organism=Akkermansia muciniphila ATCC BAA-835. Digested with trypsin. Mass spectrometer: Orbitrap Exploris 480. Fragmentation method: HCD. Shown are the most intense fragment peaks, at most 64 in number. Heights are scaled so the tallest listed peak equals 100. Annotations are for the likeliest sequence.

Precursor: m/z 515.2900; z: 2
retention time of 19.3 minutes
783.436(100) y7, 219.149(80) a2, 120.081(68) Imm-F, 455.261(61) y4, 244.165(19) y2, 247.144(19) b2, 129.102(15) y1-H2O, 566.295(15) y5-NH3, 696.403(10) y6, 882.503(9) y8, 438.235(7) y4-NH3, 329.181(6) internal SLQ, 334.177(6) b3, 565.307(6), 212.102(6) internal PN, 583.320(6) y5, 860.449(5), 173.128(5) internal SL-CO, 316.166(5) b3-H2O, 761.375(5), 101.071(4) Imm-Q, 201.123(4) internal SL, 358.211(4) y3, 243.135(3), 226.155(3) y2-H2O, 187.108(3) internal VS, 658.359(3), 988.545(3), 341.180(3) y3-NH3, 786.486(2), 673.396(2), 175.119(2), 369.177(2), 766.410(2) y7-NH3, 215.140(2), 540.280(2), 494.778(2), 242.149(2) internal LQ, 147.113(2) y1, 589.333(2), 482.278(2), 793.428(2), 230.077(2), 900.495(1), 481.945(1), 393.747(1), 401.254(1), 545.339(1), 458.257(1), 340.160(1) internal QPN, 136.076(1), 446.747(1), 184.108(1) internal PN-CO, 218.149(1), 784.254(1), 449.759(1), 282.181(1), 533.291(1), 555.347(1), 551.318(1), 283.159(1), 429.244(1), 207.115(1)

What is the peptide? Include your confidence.
FVSLQPNPK 99%

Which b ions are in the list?
b2 and b3.

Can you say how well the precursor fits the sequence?
m/z (calc) = 515.2900; error = 0.0 ppm.

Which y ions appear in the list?
y1, y2, y3, y4, y5, y6, y7 and y8.